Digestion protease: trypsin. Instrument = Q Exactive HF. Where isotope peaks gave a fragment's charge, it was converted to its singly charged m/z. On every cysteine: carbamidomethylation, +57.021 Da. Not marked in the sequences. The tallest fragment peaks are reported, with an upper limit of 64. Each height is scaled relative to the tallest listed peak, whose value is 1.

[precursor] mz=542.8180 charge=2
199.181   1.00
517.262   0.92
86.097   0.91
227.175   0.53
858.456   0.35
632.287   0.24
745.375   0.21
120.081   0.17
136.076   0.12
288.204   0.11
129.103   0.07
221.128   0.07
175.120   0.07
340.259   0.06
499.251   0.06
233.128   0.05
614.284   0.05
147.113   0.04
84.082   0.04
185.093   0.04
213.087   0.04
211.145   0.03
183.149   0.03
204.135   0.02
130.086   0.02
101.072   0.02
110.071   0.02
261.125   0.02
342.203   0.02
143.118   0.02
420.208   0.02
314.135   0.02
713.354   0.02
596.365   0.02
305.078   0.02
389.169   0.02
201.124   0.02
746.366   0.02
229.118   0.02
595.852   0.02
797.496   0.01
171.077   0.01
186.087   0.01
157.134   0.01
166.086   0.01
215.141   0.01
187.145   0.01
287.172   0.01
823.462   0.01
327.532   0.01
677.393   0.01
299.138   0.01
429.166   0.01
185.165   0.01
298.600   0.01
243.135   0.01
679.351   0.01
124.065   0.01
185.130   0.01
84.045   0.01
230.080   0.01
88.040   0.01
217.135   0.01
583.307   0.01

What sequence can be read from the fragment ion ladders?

The precursor at m/z 542.8180, charge 2+, has a neutral mass of 1083.621 Da.

Starting from water plus a proton (19.018), the y series reads from the C-terminus:
y1 147.113: +128.095 = K
y2 204.135: +57.022 = G
y4 420.208: +216.073 = possibly D + T, or E + S (order not shown)
y5 517.262: +97.054 = P
y6 632.287: +115.025 = D
y7 745.375: +113.088 = L/I
y8 858.456: +113.081 = L/I
Between the last y ion and the whole peptide (MH+): 226.17 = a gap consistent with L/I + L/I

b ladder from the N-terminus, baseline proton = 1.007:
b2 227.175: +226.168 = a gap consistent with L/I + L/I
b3 340.259: +113.084 = L/I

The steps fix [226.168 Da]LLDP[216.073 Da]GK, where a mass stands for residues that they leave open. Read L as L or I.

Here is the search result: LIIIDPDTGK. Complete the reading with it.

LI weighs 226.168, for the gap of 226.168.
DT weighs 216.075, for the gap of 216.073.
Whole peptide: calculated 1083.618 Da, measured 1083.621.

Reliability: 99%
Annotated peaks: 84.082 = imm. K-NH3, 86.097 = imm. L/I, 88.040 = imm. D, 129.103 = y1-H2O+, 130.086 = y1-NH3+, 147.113 = y1+, 185.093 = DP-CO internal, 199.181 = a2+, 201.124 = ID-CO internal, 204.135 = y2+, 213.087 = DP internal, 227.175 = b2+, 229.118 = ID internal, 287.172 = y3-H2O+, 314.135 = PDT internal, 340.259 = b3+, 342.203 = IID internal, 420.208 = y4+, 499.251 = y5-H2O+, 517.262 = y5+, 614.284 = y6-H2O+, 632.287 = y6+, 745.375 = y7+, 858.456 = y8+